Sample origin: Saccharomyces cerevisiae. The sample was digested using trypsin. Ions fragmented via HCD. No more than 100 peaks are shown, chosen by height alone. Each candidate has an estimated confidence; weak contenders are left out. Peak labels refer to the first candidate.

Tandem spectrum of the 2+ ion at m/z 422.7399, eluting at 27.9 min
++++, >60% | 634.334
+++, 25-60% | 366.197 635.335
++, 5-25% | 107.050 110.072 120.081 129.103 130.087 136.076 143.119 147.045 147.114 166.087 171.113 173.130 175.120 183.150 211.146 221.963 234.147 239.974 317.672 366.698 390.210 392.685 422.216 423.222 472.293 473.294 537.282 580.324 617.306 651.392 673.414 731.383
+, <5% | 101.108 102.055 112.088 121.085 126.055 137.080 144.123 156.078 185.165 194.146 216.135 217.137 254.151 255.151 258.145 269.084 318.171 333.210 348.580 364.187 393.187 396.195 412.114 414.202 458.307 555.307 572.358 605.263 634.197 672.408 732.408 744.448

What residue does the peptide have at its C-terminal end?
Arginine (R)

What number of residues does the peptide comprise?
7 residues long.

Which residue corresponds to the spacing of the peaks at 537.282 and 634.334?
For a gap of 97.052, the match is proline (P), with residue mass 97.053.

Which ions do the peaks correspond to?
y1 +R 175.12, y3 +SQ 390.21, y4 +F 537.28, y5 +P 634.33, y5^2 317.67, y6 +P 731.38, y6^2 366.20, b2 +LP 211.15, y5-17 617.31, a2 183.15, imm R-17 112.09, imm F 120.08, imm F M+1 121.09, y5^2 M+1 318.17, y6^2 M+1 366.70, y5 M+1 635.34

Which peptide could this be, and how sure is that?
LPPFSQR
Probability correct: 0.99
Other contenders: none in contention